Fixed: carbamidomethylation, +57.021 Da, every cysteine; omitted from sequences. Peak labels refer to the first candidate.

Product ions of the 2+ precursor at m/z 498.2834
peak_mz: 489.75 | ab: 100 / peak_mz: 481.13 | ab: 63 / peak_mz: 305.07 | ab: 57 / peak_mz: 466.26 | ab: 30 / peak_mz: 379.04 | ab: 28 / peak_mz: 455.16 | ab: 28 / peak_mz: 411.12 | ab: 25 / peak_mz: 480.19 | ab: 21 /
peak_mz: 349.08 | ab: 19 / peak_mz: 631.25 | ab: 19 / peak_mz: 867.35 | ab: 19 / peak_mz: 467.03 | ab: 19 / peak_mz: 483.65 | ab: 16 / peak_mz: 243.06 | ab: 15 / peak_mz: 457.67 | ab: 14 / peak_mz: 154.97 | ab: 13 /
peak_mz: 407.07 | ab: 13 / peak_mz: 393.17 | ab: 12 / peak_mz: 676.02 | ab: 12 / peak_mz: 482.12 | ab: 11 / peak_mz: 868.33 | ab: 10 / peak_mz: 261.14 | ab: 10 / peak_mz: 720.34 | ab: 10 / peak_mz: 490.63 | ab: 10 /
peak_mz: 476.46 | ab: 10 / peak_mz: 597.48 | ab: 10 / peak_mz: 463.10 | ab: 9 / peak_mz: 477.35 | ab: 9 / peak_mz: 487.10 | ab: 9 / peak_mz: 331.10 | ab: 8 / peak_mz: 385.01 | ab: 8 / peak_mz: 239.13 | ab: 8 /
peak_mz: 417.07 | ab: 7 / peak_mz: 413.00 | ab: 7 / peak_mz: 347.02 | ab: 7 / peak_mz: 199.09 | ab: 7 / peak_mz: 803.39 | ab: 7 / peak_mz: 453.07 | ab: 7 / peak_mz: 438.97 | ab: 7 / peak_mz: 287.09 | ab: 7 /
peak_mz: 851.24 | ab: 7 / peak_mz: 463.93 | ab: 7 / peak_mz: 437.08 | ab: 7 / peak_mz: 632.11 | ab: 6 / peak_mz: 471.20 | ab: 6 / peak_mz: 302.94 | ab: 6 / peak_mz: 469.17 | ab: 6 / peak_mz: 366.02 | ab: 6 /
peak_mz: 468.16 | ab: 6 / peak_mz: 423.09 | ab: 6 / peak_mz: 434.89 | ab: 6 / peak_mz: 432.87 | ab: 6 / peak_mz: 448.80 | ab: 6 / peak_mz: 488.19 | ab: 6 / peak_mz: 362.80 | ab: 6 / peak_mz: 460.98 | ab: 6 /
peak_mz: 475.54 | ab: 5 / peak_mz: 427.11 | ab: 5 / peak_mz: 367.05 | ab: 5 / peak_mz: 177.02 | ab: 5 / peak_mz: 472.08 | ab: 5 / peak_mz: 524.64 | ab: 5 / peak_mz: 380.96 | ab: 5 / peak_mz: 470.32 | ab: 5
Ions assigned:
347.02	b3
407.07	y3
631.25	y5-H2O
632.11	y5-H2O isotope
720.34	y6
867.35	y7
868.33	y7 isotope
Leading candidate: KM[Oxidation]ALELFK
ID confidence: 0.25
Measured neutral mass: 994.552 Da

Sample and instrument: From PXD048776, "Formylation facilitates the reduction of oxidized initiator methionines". Origin (species): Escherichia coli. Recorded for this sample: method: C18 nanoLC, Orbitrap Fusion Lumos, positive mode, DDA CID. Proteolysis was carried out with trypsin. The fragmentation method was CID. Fragment masses are of low resolution, good to about 0.5 m/z.